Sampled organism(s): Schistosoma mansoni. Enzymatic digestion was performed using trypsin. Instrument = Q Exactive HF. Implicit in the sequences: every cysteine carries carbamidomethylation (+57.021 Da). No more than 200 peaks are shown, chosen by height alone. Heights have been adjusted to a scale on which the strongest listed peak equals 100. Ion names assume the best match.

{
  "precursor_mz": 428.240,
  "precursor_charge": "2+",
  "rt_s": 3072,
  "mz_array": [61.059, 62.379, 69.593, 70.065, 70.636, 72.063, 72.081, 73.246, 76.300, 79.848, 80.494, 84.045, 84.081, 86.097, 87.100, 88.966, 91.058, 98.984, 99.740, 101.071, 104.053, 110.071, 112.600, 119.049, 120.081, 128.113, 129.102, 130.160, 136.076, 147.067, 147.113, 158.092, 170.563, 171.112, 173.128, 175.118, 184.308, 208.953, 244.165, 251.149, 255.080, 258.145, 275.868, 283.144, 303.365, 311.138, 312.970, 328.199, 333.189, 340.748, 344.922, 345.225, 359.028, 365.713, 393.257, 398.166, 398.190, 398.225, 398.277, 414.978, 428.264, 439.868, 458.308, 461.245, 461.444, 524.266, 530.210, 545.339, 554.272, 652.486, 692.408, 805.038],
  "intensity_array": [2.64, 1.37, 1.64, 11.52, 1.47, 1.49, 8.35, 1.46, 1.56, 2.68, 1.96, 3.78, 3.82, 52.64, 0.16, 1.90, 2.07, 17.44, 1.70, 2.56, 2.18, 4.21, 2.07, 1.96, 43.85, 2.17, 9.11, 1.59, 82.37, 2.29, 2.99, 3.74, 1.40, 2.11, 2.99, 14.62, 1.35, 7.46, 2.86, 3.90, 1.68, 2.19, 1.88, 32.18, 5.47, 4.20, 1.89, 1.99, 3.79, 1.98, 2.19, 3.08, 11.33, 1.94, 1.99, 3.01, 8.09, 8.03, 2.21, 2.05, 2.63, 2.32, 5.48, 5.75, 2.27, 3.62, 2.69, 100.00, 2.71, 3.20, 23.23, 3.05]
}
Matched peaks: 175.118 y_1+ +R, 345.225 y_3+ +GL, 458.308 y_4+ +I, 545.339 y_5+ +S, 692.408 y_6+ +F, 311.138 b_2+ +YF, 398.166 b_3+ +S, 158.092 y_1-NH3+, 328.199 y_3-NH3+, 283.144 a_2+, 171.112 int. IG, 258.145 int. SIG, 86.097 imm L/I, 120.081 imm F, 136.076 imm Y, 87.100 imm L/I M+1
Top candidate: YFSIGLR - very high, 98%
Modified residues: none
Formula: C41H62N10O10
Intensity explained: 65%
Bond coverage: 5 of 6
Species: Schistosoma mansoni
Neutral mass: 854.465 Da
Residues the ladder does not order: G5-L6